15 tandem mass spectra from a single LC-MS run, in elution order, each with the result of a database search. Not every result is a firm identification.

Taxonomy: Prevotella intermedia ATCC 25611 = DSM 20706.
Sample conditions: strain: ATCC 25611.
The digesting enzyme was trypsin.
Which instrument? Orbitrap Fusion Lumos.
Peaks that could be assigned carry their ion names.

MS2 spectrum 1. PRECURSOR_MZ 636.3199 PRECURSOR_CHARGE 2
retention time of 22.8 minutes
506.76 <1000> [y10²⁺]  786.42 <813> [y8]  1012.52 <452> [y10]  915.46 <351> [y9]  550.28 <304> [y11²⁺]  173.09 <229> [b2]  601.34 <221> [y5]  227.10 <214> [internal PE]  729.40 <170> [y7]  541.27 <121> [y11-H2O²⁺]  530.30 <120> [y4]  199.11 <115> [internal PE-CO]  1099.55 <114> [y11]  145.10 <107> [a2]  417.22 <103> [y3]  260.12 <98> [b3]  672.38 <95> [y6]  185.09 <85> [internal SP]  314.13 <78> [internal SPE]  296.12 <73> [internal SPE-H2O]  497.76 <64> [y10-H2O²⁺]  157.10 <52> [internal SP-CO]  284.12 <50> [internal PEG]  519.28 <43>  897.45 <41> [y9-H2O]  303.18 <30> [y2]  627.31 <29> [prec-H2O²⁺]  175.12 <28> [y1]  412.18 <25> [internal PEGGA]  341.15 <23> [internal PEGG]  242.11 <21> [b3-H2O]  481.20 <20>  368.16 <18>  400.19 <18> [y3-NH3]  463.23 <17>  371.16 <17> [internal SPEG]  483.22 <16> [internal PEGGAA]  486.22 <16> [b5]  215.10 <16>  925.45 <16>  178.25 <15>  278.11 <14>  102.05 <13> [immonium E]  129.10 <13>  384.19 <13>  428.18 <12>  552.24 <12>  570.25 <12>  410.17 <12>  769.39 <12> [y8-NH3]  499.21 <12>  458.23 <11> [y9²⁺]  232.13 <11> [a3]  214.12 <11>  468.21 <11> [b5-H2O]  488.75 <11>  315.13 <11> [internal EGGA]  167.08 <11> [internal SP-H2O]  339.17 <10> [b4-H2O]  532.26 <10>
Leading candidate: TASPEGGAALNQR (0.99)
Bond coverage: 11 of 12 | Cleavage: one end was not made by the enzyme

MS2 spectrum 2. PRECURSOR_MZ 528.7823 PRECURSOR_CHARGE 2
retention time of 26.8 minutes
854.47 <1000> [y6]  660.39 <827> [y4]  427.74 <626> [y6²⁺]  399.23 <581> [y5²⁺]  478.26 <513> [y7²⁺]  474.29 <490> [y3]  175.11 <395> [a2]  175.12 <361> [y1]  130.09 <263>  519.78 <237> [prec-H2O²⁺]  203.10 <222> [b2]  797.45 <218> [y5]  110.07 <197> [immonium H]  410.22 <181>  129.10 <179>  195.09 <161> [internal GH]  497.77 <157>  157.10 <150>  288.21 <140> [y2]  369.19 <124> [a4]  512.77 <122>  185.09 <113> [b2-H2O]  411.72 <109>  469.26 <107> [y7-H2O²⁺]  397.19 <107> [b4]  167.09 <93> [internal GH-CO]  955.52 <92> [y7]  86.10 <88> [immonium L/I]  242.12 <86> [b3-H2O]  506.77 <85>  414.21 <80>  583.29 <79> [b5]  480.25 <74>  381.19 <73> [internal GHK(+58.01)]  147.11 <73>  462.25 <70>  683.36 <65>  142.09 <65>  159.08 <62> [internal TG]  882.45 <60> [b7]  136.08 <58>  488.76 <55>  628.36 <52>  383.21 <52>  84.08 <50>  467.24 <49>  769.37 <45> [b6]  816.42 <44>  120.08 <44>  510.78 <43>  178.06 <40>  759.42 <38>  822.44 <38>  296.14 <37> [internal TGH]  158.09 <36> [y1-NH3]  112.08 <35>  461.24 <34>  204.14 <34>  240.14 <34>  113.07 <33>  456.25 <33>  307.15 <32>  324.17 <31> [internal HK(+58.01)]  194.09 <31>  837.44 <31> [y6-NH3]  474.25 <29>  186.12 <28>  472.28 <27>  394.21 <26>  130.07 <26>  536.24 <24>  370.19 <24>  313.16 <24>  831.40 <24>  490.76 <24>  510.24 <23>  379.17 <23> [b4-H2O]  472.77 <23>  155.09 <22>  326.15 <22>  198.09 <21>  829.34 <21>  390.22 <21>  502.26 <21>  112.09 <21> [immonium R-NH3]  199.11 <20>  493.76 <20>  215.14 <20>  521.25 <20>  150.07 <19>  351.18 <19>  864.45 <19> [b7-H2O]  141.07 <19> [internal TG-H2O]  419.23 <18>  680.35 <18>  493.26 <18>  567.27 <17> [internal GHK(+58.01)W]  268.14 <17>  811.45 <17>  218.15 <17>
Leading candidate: TTGHK(+58.01)WLR (0.75)

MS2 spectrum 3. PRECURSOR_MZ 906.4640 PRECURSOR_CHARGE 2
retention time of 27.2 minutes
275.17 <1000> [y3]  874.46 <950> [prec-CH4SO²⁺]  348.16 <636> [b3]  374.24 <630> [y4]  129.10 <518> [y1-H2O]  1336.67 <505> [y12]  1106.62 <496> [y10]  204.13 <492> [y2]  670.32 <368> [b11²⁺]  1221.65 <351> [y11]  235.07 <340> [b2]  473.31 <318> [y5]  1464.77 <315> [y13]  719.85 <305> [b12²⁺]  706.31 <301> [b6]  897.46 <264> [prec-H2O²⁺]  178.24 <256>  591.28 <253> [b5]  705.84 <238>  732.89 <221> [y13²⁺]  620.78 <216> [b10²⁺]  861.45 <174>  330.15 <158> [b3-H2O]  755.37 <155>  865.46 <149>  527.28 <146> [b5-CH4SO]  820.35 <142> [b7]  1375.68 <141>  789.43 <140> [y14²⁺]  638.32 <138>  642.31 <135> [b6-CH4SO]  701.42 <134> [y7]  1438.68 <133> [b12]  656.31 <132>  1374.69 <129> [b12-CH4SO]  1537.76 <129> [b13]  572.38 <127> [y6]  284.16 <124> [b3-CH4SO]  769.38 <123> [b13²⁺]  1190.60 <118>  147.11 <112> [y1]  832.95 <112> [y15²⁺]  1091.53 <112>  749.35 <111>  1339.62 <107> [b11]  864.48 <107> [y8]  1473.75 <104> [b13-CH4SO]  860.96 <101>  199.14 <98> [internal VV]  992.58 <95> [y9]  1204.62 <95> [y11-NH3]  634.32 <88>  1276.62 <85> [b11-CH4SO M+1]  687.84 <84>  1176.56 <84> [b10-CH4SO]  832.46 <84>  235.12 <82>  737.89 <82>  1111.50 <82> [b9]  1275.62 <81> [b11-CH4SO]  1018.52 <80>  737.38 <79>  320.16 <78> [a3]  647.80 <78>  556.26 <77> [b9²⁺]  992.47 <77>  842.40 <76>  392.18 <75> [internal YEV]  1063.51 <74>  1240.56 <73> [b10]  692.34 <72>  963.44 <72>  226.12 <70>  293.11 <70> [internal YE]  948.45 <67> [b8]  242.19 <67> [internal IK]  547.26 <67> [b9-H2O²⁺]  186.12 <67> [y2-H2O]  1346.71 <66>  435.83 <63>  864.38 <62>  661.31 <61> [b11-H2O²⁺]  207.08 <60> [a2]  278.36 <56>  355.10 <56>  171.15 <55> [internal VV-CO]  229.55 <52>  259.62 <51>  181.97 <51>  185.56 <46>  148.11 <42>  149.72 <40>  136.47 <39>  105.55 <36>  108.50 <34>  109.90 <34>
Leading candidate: M(+15.99)SIKDN(+0.98)NKYEVVVAGK (0.98)
Bond coverage: 15 of 15

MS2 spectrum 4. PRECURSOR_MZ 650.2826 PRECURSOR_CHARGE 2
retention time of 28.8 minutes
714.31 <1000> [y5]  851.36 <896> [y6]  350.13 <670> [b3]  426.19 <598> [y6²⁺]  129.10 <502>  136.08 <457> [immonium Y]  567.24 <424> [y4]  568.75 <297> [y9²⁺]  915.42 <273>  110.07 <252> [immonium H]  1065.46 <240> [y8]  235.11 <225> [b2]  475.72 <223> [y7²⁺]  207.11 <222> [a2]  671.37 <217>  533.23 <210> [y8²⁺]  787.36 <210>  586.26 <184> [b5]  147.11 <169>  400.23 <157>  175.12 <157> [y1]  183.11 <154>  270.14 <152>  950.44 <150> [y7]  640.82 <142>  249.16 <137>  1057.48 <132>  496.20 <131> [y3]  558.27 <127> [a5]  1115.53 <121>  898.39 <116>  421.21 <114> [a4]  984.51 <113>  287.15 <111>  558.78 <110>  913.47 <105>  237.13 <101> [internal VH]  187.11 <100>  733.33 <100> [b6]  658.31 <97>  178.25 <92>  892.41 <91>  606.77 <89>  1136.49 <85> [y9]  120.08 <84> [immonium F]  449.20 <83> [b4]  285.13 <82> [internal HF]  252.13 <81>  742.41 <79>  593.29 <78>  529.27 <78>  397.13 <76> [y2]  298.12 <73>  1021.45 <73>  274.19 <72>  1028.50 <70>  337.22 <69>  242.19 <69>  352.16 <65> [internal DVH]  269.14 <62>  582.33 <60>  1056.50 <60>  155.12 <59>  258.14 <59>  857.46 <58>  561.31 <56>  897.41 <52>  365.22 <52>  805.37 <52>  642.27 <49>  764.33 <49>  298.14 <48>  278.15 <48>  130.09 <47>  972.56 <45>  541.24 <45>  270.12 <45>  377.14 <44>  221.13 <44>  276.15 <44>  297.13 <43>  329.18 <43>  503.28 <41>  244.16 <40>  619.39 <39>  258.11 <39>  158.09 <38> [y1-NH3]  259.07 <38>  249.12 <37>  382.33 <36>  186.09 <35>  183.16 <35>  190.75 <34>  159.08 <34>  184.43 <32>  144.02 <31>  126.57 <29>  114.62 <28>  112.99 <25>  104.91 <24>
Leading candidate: YADVHFAVC(+119.00)R (0.90)
Bond coverage: 9 of 9

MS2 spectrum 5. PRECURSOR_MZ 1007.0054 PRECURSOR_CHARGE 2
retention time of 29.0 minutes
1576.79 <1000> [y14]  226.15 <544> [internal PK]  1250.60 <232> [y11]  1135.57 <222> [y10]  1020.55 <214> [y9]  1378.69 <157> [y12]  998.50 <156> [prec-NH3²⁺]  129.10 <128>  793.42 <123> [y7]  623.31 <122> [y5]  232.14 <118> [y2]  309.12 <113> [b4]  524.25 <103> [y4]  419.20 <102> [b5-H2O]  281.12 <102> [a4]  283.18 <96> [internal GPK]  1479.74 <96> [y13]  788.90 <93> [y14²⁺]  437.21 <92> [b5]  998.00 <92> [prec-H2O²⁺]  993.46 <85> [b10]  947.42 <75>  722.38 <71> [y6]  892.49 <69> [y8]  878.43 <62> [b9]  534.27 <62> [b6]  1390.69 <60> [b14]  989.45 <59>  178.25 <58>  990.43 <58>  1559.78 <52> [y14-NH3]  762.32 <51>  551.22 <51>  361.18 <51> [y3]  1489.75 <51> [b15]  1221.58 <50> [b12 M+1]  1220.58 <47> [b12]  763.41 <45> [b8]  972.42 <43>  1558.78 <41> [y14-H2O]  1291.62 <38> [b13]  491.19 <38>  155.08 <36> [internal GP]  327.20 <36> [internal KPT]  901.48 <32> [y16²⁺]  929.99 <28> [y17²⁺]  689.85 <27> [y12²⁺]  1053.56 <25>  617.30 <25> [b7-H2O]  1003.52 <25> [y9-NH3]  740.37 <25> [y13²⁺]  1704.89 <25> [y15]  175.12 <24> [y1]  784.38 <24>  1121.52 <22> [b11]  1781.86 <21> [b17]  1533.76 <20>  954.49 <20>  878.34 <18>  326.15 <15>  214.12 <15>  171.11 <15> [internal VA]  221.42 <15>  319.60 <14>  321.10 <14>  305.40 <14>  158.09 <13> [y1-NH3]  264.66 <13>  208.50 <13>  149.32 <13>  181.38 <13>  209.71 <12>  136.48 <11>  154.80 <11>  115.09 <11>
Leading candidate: GN(-17.03)GPKPTKDDQVAVVYEGR (0.75)

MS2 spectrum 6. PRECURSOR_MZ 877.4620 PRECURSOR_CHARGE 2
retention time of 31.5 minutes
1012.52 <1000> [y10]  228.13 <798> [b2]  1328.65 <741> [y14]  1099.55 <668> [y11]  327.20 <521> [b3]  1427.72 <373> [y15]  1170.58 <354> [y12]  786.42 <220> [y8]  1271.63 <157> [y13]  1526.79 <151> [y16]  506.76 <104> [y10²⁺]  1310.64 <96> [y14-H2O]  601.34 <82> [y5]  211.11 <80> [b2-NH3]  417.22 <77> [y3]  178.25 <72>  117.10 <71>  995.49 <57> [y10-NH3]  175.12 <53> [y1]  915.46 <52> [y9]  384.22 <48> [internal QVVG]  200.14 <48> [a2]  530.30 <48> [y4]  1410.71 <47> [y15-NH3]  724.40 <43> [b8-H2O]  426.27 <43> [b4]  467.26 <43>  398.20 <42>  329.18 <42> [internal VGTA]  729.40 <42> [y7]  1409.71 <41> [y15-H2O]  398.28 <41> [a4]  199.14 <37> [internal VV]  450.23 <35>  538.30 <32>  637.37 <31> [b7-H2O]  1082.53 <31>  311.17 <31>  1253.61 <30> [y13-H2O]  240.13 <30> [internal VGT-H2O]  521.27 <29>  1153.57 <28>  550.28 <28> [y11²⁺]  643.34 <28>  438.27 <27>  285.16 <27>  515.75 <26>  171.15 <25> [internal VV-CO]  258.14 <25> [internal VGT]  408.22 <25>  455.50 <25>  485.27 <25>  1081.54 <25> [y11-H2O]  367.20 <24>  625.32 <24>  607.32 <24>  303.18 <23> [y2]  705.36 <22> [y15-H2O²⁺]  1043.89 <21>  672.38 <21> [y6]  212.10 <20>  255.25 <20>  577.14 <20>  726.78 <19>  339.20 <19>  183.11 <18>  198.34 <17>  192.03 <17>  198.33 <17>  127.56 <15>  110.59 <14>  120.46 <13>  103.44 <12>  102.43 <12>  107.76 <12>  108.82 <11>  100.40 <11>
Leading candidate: VQVVGTASPEGGAALNQR (0.99)
Bond coverage: 16 of 17 | Cleavage: one end was not made by the enzyme

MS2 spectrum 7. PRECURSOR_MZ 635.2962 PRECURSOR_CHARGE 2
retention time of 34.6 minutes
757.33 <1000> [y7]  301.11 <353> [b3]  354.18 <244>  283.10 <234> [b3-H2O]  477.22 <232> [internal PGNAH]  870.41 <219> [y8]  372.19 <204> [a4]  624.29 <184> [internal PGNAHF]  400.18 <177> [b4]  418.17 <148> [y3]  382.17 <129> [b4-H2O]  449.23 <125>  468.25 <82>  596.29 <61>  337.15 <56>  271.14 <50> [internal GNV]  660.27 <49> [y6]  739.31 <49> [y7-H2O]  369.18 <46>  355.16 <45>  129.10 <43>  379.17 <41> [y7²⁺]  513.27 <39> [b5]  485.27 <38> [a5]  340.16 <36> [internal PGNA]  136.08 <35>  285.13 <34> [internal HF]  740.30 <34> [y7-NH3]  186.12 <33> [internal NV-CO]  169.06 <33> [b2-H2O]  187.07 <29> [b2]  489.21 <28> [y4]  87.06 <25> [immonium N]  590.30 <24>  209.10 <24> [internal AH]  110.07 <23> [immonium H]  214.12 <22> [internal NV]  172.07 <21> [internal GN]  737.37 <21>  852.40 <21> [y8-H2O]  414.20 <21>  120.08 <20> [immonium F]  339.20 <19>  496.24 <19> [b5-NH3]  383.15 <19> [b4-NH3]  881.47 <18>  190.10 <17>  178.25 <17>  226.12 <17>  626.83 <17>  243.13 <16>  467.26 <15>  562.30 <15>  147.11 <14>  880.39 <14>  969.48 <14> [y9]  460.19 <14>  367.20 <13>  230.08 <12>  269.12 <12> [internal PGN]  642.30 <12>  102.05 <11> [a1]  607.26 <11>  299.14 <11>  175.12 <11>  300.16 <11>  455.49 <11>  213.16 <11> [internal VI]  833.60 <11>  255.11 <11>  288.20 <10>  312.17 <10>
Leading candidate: EGNVIPGNAHFD (0.99)
Bond coverage: 7 of 11 | Cleavage: one end was not made by the enzyme

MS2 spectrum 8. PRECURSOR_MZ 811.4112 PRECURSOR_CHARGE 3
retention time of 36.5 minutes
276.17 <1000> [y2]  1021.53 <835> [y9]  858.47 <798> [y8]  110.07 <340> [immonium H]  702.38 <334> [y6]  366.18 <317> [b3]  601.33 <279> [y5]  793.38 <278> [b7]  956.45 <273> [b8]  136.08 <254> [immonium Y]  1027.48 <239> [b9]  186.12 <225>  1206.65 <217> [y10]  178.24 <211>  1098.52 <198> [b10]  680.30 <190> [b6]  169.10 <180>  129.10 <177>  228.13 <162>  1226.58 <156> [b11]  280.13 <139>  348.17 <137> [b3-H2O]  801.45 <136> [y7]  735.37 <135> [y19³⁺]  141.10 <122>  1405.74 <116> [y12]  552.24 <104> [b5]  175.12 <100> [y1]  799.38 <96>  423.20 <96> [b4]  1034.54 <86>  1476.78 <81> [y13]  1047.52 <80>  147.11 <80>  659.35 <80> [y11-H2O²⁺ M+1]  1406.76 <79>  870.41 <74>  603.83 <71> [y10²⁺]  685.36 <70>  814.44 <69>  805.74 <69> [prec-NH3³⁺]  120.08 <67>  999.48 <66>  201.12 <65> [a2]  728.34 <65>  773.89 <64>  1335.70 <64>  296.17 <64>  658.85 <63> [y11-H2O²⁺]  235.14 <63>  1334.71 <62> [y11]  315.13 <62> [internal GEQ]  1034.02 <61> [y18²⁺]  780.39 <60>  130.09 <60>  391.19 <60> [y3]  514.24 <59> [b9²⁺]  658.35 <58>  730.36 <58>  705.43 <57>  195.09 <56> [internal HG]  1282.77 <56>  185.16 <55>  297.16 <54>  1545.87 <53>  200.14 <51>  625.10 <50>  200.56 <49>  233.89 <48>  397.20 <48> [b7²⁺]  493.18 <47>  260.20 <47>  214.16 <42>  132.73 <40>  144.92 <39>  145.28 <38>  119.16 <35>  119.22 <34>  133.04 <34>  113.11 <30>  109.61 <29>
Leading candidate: DLHGEQLYAAQK(+57.02)YGVTPIDTR (0.75)

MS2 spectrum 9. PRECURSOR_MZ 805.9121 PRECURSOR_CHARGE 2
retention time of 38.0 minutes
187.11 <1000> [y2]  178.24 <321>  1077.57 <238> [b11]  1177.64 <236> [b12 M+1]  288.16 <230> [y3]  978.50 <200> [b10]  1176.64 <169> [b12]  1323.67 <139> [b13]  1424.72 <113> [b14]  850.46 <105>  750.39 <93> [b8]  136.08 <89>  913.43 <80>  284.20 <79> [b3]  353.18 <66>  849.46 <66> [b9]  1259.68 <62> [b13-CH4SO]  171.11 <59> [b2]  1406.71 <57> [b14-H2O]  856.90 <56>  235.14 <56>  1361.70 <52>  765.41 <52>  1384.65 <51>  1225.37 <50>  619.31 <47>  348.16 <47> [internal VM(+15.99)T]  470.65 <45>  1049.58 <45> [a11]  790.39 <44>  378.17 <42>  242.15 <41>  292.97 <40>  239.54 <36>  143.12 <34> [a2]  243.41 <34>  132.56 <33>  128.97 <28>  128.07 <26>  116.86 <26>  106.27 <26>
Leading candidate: GLLASGNHVEVVM(+15.99)TPA (0.99)
Bond coverage: 9 of 15 | Cleavage: one end was not made by the enzyme

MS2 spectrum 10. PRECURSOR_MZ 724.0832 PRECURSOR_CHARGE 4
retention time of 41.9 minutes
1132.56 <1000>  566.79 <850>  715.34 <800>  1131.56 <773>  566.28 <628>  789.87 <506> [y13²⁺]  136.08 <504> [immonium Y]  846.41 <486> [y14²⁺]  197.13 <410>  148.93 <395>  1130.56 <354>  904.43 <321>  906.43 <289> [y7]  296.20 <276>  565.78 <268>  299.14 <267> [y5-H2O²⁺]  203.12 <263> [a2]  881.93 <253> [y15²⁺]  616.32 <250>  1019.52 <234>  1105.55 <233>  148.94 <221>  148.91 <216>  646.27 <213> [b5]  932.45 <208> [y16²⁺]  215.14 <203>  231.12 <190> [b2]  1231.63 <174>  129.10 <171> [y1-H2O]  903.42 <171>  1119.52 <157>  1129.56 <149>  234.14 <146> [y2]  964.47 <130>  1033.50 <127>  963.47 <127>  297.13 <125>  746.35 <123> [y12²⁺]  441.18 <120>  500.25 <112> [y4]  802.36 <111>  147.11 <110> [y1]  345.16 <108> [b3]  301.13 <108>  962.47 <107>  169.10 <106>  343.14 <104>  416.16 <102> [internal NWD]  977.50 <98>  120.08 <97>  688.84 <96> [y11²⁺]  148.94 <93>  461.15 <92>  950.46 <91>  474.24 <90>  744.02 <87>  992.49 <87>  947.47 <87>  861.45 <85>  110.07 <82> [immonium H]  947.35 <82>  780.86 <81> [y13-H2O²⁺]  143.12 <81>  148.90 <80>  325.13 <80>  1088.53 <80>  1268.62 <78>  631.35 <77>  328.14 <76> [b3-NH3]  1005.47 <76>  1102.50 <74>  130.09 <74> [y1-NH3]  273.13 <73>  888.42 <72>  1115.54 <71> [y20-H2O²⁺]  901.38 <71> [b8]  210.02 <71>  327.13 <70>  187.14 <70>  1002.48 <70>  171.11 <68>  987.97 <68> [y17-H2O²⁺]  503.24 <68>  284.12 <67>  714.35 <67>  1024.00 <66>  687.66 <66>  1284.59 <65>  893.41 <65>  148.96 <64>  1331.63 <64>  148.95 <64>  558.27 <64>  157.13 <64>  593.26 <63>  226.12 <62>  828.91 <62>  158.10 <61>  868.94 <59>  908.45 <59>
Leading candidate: MVNWDPSAETALSDEE(+14.02)VVYKDEHSK (0.25) or MVNWDPSAETALSDE(+14.02)EVVYKDEHSK (0.25) or MVNWDPSAETALSDEEVVYKD(+14.02)EHSK (0.05)
The site of the modification is ambiguous.

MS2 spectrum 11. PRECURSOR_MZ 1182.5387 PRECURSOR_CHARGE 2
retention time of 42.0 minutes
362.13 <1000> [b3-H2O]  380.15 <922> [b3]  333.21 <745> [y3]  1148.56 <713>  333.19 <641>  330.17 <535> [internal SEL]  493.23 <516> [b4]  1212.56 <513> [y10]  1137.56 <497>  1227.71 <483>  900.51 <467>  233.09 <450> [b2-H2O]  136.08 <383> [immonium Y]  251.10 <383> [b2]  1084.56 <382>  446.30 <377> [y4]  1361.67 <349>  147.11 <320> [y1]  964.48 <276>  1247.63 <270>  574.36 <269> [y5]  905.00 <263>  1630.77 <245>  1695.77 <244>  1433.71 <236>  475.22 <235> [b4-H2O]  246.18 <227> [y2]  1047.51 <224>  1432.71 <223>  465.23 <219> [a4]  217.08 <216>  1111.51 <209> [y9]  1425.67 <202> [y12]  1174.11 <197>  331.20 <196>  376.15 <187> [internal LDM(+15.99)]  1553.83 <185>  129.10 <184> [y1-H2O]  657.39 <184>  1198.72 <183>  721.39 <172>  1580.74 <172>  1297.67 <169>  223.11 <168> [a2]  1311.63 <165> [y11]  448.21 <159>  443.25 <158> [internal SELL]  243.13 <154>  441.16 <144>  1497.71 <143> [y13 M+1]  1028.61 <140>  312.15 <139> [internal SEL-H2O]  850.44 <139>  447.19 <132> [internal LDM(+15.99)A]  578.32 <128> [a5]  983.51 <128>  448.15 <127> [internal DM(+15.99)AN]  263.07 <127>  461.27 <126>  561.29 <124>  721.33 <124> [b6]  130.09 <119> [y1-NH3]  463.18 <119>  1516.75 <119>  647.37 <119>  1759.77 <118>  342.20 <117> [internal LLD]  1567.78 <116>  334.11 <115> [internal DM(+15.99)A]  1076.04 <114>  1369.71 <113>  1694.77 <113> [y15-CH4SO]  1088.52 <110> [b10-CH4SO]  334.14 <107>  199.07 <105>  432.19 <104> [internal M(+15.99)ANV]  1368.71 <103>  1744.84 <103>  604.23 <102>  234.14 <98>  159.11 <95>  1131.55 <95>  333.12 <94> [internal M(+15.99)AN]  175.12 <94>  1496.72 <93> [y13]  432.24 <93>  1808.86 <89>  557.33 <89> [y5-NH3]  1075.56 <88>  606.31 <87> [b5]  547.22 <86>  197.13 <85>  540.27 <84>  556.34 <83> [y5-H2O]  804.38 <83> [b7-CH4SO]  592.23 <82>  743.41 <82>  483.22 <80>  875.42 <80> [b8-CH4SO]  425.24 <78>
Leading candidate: YSELLDM(+15.99)ANVTM(+31.99)NEMQLSVK (0.65) or YSELLDM(+15.99)ANVTMNEM(+31.99)QLSVK (0.25)
The site of the modification is ambiguous.

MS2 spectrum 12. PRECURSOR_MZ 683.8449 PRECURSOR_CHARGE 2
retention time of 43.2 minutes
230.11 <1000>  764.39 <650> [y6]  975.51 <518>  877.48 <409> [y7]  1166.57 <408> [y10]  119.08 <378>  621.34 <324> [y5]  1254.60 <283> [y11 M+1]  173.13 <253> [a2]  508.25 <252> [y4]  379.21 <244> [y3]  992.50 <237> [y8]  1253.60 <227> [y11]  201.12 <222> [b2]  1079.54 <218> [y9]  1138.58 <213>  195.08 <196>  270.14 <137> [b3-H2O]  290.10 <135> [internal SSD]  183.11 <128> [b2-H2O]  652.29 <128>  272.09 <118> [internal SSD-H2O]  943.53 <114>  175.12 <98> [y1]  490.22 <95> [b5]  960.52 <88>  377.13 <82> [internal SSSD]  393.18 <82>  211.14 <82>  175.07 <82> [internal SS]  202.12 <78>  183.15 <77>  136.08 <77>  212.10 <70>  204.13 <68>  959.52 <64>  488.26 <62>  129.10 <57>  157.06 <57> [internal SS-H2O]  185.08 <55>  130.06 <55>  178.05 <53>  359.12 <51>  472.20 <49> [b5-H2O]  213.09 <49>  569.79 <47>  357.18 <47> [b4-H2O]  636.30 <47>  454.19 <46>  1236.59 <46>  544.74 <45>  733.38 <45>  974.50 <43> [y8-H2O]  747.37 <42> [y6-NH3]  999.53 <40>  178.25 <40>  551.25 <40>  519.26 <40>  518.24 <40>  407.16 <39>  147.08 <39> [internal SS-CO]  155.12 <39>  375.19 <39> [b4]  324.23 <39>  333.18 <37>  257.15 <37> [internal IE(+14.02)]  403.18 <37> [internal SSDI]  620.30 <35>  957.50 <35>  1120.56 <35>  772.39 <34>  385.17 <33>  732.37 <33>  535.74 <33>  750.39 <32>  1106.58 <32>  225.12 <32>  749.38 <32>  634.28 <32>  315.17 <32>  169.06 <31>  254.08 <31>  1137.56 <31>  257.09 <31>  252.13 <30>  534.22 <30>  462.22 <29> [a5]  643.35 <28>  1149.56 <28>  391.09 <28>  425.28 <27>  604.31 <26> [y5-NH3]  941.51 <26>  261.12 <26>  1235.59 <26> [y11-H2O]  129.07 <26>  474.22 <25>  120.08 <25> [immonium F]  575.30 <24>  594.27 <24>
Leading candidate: LSSSDIE(+14.02)IEGFR (0.90)
Bond coverage: 10 of 11

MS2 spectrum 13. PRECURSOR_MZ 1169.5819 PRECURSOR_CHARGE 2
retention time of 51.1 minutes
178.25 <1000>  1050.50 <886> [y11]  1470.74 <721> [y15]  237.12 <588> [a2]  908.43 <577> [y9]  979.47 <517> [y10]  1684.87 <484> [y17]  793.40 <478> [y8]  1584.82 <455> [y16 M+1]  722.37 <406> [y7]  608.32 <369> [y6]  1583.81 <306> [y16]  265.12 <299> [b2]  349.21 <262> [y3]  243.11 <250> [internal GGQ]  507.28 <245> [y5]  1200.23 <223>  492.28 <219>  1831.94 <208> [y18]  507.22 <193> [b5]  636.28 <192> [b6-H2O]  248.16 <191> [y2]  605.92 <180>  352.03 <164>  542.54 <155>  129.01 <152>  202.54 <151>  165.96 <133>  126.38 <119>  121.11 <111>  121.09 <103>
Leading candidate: TYGGQFTID(-18.01)LPLAADANTGTTTK (0.85)
Bond coverage: 14 of 22

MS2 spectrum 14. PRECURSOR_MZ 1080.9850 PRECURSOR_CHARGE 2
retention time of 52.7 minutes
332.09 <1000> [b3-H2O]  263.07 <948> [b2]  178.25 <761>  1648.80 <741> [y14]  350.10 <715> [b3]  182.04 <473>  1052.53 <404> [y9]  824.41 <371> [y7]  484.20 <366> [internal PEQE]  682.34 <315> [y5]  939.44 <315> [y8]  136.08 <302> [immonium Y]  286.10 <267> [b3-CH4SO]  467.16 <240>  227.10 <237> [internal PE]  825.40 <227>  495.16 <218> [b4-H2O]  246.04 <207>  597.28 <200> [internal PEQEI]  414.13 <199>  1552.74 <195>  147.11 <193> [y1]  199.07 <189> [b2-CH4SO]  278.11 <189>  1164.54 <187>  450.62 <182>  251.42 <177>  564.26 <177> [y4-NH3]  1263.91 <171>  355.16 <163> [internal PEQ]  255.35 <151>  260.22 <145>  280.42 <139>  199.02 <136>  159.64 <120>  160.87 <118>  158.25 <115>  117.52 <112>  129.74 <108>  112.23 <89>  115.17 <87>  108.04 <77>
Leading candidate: DM(+15.99)SYPEQEILDAATQE(+14.02)YK (0.40)

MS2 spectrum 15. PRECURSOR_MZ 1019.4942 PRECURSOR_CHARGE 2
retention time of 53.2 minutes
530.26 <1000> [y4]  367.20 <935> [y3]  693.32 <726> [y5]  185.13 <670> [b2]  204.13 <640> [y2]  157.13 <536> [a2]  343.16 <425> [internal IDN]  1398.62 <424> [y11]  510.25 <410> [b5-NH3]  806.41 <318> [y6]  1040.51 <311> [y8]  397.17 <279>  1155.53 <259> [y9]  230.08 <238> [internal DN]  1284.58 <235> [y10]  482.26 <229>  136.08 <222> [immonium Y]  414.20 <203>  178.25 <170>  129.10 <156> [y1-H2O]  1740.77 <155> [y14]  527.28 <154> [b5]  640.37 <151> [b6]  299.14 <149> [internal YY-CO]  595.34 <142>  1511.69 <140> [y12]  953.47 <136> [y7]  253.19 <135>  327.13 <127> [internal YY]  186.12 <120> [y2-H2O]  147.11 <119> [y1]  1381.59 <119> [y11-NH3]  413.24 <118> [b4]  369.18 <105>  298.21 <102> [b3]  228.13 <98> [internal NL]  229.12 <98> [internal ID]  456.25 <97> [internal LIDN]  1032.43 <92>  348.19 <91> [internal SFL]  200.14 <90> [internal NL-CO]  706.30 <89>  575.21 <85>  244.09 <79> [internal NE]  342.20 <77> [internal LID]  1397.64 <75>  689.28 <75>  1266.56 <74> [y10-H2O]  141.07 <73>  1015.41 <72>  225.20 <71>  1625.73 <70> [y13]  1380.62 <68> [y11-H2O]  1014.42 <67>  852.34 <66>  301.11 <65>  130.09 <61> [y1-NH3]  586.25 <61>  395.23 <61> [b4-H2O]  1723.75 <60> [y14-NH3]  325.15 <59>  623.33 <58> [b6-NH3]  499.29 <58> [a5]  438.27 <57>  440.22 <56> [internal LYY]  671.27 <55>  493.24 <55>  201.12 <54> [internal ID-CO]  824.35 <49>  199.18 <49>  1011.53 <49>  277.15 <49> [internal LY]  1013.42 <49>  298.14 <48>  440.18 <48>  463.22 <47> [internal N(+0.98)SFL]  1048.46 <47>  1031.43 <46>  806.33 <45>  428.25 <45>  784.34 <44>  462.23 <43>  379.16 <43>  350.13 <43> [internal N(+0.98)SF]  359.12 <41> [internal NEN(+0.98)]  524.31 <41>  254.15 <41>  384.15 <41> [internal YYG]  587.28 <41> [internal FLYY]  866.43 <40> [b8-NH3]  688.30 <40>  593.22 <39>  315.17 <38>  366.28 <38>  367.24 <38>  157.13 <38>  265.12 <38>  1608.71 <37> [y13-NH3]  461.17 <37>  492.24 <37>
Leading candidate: ALIDNLNEN(+0.98)SFLYYYGK (0.99)
Bond coverage: 15 of 16